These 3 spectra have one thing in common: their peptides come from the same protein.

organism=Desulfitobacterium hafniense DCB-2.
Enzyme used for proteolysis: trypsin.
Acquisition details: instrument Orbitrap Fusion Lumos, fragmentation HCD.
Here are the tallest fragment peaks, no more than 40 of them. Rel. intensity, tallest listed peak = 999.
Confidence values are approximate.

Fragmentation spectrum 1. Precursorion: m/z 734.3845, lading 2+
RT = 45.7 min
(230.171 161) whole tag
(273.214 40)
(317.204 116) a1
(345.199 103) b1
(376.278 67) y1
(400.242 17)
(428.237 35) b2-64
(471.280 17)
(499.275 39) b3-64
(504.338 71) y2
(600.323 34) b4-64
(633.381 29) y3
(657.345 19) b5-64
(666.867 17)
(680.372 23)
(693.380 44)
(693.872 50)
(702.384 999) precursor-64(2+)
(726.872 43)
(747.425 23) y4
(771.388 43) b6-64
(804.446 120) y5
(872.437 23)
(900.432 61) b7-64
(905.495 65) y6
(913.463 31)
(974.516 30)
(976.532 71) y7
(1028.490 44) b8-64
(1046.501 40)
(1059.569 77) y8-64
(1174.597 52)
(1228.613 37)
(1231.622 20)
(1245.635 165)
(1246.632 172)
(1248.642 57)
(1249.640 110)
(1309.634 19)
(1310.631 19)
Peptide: (+229.16)-DM(+15.99)ATGNEQK(+229.16) (0.99)

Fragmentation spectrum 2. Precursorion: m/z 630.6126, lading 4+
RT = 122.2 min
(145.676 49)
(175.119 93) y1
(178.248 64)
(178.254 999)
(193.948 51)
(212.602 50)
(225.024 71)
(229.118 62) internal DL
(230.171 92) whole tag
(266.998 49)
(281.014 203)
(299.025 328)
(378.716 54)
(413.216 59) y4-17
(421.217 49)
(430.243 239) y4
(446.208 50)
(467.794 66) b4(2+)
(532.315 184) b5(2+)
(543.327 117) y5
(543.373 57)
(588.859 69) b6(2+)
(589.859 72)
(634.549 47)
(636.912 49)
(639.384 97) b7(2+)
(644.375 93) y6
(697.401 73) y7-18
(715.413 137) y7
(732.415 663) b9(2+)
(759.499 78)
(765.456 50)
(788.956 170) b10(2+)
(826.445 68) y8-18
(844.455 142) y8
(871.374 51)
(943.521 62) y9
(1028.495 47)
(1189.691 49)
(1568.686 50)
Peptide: (+229.16)-AK(+229.16)FEELTADLVEATLGPTR (0.99)

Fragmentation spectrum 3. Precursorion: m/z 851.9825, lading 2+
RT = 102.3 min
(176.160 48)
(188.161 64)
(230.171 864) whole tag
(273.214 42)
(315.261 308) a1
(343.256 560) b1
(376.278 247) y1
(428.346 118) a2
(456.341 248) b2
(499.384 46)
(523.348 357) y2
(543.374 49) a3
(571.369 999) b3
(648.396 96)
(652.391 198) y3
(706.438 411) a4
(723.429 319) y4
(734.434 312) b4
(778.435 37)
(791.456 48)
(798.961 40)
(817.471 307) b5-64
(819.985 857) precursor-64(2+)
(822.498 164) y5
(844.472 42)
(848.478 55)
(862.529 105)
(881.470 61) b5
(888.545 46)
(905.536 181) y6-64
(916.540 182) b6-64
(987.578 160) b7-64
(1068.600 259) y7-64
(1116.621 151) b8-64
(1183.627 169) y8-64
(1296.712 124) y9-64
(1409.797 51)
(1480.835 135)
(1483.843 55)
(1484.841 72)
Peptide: (+229.16)-LIDYM(+15.99)VAEFK(+229.16) (0.99)

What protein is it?
Chaperone protein DnaK (dnaK, B8FUN4).

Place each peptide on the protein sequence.
LIDYMVAEFK (207-216), AKFEELTADLVEATLGPTR (274-292), DMATGNEQK (461-469).

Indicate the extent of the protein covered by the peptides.
Coverage 6% (38/614 residues).